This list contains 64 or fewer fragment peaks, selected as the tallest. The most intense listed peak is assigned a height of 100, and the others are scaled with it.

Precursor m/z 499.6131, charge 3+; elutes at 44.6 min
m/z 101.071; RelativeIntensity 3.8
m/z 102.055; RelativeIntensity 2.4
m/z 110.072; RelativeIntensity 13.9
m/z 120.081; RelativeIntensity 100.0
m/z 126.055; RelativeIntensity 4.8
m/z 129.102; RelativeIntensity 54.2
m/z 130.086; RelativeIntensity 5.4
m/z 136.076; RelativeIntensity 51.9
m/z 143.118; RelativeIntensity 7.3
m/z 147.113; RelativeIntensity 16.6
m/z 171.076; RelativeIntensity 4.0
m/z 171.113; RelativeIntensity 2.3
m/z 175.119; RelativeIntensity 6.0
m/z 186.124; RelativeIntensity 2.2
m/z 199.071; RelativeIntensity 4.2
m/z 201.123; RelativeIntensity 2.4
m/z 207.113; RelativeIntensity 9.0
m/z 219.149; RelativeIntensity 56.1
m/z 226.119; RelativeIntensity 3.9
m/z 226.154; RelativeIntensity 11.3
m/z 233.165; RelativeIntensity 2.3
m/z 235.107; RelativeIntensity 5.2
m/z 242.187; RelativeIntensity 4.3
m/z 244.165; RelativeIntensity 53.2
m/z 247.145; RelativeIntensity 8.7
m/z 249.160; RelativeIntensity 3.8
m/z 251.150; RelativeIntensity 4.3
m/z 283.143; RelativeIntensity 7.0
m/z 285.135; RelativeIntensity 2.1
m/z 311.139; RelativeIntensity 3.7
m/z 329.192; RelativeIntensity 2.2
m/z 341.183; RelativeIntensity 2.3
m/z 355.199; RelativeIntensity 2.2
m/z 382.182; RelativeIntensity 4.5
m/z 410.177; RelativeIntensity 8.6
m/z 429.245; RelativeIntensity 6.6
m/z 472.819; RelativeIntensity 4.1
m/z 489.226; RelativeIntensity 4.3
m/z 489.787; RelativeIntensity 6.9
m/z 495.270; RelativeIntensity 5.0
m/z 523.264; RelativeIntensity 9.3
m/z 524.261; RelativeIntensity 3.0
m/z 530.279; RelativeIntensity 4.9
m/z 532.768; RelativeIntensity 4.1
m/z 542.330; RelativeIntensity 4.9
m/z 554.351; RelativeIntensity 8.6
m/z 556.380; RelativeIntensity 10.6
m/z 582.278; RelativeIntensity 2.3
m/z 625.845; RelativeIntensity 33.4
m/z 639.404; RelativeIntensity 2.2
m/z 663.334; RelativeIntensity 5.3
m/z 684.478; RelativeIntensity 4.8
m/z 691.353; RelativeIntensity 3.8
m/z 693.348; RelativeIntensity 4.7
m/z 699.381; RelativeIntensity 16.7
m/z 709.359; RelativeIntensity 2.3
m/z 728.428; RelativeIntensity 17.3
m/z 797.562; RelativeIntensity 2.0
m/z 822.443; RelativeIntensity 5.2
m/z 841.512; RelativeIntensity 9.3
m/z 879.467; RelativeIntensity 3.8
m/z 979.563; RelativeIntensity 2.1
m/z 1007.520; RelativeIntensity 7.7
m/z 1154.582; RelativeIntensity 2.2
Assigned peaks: y1 +K (147.113), y2 +P (244.165), y4 +GQ (429.245), y5 +L (542.330), y7 +SV (728.428), y8 +L (841.512), y9^2 +H (489.787), y13^2 (625.845), y14^2 +F (699.381), b2 +VF (247.145), y1-H2O (129.102), y1-NH3 (130.086), y2-H2O (226.154), y3-NH3 (355.199), a2 (219.149), int(LG-CO) (143.118), int(LG) (171.113), int(LS) (201.123), int(QP) (226.119), int(HL) (251.150), Imm-Q (101.071), Imm-H (110.072), Imm-F (120.081)
Matches:
1. VFGGGTHLSVLGQPK - 0.99
Mods: none; Chemical formula: C68H109N19O19; Monoisotopic mass: 1495.8147 Da; Backbone bonds with an ion: 9 of 14; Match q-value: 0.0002; Observed mass: 1495.817 Da; Residues the ladder does not order: G3-T6, S9-V10, G12-Q13

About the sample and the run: Species of origin: Felis catus. Kidney amyloid fibrils extracted by collagenase digestion, Tris-EDTA homogenisation and water extraction; urea/DTT solubilised, alkylated, trypsin digested, C18 cleanup; nanoLC C18 70 min gradient, Q Exactive positive mode, top-10 HCD DDA. Peptides were generated by digestion with trypsin. Recorded with HCD fragmentation (instrument: Q Exactive).